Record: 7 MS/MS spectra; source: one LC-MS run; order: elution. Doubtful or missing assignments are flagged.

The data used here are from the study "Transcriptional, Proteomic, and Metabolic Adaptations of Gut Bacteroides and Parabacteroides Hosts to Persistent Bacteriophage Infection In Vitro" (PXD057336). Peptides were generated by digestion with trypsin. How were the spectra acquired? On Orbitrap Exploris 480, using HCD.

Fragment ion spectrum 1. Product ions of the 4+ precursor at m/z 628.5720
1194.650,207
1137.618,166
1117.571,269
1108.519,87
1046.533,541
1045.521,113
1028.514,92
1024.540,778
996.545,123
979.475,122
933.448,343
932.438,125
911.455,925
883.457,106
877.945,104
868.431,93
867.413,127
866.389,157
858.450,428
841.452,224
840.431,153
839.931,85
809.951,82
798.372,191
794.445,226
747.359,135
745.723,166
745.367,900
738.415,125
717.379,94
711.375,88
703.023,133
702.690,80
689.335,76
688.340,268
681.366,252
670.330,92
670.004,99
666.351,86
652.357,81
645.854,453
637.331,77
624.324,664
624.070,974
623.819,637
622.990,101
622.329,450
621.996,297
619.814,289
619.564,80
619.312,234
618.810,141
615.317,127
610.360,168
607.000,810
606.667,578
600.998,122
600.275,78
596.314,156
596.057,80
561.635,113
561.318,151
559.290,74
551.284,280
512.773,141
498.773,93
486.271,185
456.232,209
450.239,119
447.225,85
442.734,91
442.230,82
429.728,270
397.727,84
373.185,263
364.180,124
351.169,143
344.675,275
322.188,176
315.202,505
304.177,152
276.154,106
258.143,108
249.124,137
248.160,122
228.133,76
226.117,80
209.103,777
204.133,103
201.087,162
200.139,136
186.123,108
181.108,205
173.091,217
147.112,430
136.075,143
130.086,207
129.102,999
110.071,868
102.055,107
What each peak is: {"a(1)": 102.055, "y(1)-H2O": 129.102, "y(1)-NH3": 130.086, "Imm-Y": 136.075, "y(1)": 147.112, "y(2)": 248.160, "a(2)": 249.124, "b(4)-H2O": 486.271, "y(19)++++": 559.290, "y(5)": 561.318, "y(20)++++": 596.057, "y(20)++++ iso1": 596.314, "b(5)-H2O": 615.317, "precursor-H2O++++": 623.819, "precursor-NH3++++": 624.070, "precursor-NH3++++ iso1": 624.324, "y(11)++": 645.854, "y(18)+++": 702.690, "y(18)+++ iso1": 703.023, "y(13)++": 738.415, "y(19)++": 1117.571}
Candidate peptides:
  EFKVEC(cam)NQGKPQVNYKEAITK as its M+1 isotope - 80%
  EFKVEC(cam)N(deam)QGKPQVNYKEAITK - 10%

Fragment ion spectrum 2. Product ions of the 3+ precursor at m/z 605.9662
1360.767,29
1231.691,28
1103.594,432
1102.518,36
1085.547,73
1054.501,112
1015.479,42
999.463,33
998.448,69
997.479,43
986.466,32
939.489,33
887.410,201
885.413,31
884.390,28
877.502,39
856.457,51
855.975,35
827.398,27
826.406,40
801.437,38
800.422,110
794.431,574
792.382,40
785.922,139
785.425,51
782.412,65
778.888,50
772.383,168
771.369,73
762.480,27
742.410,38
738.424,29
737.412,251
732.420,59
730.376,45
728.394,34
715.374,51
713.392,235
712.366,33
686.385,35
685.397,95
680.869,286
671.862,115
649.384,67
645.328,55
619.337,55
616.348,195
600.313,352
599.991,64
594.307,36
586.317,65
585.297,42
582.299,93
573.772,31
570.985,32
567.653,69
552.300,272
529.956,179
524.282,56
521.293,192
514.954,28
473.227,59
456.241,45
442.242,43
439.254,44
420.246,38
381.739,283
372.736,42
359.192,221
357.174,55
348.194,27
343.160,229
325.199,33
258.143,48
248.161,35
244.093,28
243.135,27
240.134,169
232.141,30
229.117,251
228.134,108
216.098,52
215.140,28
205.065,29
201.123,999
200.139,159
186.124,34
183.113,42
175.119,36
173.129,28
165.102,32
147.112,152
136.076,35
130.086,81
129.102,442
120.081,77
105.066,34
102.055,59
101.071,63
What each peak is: {"Imm-Q": 101.071, "Imm-E": 102.055, "y(1)-H2O": 129.102, "y(1)-NH3": 130.086, "y(1)": 147.112, "b(7)-H2O++": 348.194, "internal ELN": 357.174, "y(3)": 359.192, "b(4)": 442.242, "b(9)-NH3++": 456.241, "y(4)": 473.227, "b(6)-H2O": 582.299, "y(5)": 586.317, "b(6)": 600.313, "a(7)": 685.397, "b(7)": 713.392, "y(6)": 715.374, "y(7)": 772.383, "b(8)-H2O": 782.412, "y(15)-H2O++": 792.382, "b(8)": 800.422, "y(8)": 887.410, "y(9)-NH3": 998.448, "y(9)": 1015.479, "y(10)": 1102.518}
Candidate peptides:
  GRLDGTLSQDGELNPDK as its M+1 isotope - 99%
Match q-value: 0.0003 | Residues whose order the peaks leave open: G1-D4, G5-T6, P15-D16

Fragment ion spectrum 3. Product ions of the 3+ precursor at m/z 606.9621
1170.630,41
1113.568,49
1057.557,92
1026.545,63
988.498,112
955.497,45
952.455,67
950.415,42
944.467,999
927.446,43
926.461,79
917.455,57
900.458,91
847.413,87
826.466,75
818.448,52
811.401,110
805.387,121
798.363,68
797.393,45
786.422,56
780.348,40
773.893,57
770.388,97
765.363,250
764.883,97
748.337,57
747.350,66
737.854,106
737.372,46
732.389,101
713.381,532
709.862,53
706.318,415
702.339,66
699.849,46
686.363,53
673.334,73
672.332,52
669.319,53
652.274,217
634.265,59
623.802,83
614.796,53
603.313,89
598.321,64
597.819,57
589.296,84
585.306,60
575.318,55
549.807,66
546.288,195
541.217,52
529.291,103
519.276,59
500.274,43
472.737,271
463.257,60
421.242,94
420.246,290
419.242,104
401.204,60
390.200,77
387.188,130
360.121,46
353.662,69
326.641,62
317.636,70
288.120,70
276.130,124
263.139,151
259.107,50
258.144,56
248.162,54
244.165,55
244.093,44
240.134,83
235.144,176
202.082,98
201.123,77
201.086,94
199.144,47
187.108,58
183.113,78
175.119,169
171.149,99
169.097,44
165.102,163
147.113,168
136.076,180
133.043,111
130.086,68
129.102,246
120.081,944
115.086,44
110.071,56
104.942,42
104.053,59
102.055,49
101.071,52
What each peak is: {"Imm-Q": 101.071, "Imm-M": 104.053, "Imm-H": 110.071, "Imm-F": 120.081, "y(1)": 175.119, "b(2)": 202.082, "y(5)": 585.306, "y(13)++": 702.339, "y(7)": 770.388, "y(8)": 917.455, "y(9)": 988.498}
Candidate peptides:
  SNNVMNGIAFGQSSHVR as its M+1 isotope - 80%

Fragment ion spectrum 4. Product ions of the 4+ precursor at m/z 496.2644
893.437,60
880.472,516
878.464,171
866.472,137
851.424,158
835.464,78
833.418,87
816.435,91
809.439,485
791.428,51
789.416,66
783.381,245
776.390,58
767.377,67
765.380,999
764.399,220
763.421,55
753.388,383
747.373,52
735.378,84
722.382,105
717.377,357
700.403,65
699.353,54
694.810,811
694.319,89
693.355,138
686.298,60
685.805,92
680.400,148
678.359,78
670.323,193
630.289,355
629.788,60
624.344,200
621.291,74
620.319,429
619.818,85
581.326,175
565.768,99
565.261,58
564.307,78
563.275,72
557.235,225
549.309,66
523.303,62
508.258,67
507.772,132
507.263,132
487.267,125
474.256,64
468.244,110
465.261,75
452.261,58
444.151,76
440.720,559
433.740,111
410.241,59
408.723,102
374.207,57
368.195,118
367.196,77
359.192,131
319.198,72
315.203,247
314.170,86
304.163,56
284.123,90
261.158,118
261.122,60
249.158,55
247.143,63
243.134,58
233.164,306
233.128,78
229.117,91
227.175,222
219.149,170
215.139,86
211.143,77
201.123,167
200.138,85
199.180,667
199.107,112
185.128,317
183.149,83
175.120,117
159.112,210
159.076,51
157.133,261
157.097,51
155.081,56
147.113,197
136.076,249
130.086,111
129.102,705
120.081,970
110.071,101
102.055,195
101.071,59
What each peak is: {"a(1)": 102.055, "Imm-H": 110.071, "Imm-F": 120.081, "y(1)-H2O": 129.102, "y(1)-NH3": 130.086, "y(1)": 147.113, "a(2)": 159.076, "y(2)-H2O": 200.138, "y(2)-NH3": 201.123, "internal PGE": 284.123, "y(6)-NH3++": 304.163, "y(3)": 315.203, "y(7)-H2O++": 368.195, "b(4)-H2O": 410.241, "y(8)++": 433.740, "y(4)": 452.261, "y(5)": 523.303, "y(6)": 624.344, "b(7)-H2O": 693.355, "y(7)-H2O": 735.378, "y(7)": 753.388, "b(9)-H2O": 851.424, "y(8)": 866.472}
Candidate peptides:
  EGLKPGETGVFLETAHPAK as its M+1 isotope - 90%
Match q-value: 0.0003 | Residues whose order the peaks leave open: E1-F11, P17-A18

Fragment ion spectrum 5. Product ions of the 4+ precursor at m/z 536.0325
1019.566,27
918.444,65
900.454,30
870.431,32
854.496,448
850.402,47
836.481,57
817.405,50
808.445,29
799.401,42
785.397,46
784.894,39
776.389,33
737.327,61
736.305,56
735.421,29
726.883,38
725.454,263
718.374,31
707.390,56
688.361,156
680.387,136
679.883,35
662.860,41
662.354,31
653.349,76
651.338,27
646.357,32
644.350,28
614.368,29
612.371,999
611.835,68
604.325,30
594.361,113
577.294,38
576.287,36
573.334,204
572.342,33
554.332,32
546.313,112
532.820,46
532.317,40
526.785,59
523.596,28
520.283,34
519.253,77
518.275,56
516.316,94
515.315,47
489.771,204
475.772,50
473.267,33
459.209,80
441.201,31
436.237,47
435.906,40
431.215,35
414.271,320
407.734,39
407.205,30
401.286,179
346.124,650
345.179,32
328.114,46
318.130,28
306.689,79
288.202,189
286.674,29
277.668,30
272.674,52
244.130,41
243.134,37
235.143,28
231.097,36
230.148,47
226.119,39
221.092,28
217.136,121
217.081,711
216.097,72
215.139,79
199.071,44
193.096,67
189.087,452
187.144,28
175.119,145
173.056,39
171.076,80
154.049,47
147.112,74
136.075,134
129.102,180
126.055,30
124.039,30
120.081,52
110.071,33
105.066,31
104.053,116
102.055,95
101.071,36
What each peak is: {"Imm-E": 102.055, "Imm-M": 104.053, "Imm-H": 110.071, "y(1)": 175.119, "b(2)-H2O": 226.119, "b(2)": 244.130, "b(5)-H2O++": 277.668, "b(5)++": 286.674, "y(2)": 288.202, "internal TED-H2O": 328.114, "b(3)": 345.179, "internal TED": 346.124, "y(3)": 401.286, "internal PTAH": 407.205, "b(4)": 473.267, "b(9)++": 489.771, "y(4)": 516.316, "y(14)+++": 523.596, "b(10)++": 546.313, "b(5)-H2O": 554.332, "b(5)": 572.342, "y(5)": 573.334, "b(11)++": 611.835, "b(12)-H2O++": 653.349, "b(12)++": 662.354, "b(12)++ iso1": 662.860, "y(6)": 688.361, "b(13)-NH3++": 718.374, "b(13)++": 726.883, "y(14)-NH3++": 776.389, "y(14)++": 784.894, "y(14)++ iso1": 785.397, "y(7)-H2O": 799.401, "y(7)": 817.405, "y(8)-H2O": 900.454, "y(8)": 918.444}
Candidate peptides:
  DKTKVPTAHIMTEDGDLIR as its M+1 isotope - 99%
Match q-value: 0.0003 | Residues whose order the peaks leave open: D1-K2, P6-H9

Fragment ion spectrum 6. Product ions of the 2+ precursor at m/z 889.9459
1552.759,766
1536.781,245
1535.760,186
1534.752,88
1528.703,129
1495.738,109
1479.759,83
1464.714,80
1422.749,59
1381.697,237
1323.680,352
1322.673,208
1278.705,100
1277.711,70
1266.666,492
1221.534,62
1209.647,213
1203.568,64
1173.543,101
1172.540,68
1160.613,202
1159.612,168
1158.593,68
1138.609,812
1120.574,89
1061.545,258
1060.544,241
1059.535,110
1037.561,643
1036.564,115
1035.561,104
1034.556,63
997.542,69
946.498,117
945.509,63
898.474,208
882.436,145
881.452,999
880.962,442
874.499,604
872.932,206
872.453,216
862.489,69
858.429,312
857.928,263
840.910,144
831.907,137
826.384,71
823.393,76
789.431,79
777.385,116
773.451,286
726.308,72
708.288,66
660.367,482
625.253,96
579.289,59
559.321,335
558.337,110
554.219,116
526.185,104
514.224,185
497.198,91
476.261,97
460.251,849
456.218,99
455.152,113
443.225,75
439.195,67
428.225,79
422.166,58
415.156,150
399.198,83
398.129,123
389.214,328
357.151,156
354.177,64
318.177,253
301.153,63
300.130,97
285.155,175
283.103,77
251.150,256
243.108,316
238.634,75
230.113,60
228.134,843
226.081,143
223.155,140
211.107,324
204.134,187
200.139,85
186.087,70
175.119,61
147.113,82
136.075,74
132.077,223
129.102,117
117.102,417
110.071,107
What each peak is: {"y(1)-H2O": 129.102, "Imm-Y": 136.075, "y(1)": 147.113, "b(2)-NH3": 226.081, "b(2)": 243.108, "b(3)-NH3": 283.103, "b(3)": 300.130, "b(4)": 357.151, "a(5)": 428.225, "b(5)-NH3": 439.195, "y(4)-NH3": 443.225, "b(5)": 456.218, "y(4)": 460.251, "y(5)": 559.321, "y(9)": 945.509, "y(10)": 1060.544, "y(10) iso1": 1061.545, "y(11)": 1159.612, "y(11) iso1": 1160.613, "y(12)": 1322.673, "y(12) iso1": 1323.680, "y(15)": 1535.760}
Candidate peptides:
  NQGGVYVN(deam)GTDLVNAQK as its M+1 isotope - 90%
Residues whose order the peaks leave open: N1-Q2, G9-L12, N14-Q16

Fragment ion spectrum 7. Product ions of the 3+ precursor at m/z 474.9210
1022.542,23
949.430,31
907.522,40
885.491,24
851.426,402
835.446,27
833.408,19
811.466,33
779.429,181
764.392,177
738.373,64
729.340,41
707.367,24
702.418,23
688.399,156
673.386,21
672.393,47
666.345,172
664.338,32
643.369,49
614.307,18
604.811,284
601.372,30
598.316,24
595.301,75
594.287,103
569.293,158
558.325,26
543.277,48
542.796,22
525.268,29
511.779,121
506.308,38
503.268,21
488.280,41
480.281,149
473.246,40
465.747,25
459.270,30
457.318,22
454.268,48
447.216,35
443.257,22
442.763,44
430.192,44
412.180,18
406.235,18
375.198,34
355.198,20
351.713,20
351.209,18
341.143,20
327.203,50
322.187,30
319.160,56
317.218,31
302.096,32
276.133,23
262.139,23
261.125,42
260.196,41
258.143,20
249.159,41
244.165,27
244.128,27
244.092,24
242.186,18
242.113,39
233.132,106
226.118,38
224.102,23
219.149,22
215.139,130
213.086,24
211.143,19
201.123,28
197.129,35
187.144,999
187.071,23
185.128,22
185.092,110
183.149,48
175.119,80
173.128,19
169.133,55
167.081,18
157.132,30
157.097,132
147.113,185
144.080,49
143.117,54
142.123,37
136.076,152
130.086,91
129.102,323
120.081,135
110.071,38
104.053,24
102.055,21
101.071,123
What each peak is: {"y(1)-H2O": 129.102, "y(1)-NH3": 130.086, "Imm-Y": 136.076, "y(1)": 147.113, "internal IA-CO": 157.132, "internal IA": 185.128, "internal AN(deam)": 187.071, "a(2)": 187.144, "b(2)-H2O": 197.129, "b(2)": 215.139, "y(2)-H2O": 242.186, "internal DK": 244.128, "y(2)": 260.196, "internal AN(deam)D": 302.096, "y(3)": 317.218, "internal AN(deam)DK": 430.192, "y(8)++": 454.268, "y(4)": 480.281, "y(9)-NH3++": 503.268, "y(9)++": 511.779, "y(10)++": 569.293, "y(11)++": 604.811, "y(6)": 666.345, "y(7)": 779.429, "y(8)": 907.522, "y(9)": 1022.542}
Candidate peptides:
  TIAN(deam)DKLADYGLK - 99%
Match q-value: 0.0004 | Residues whose order the peaks leave open: T1-I2, A8-D9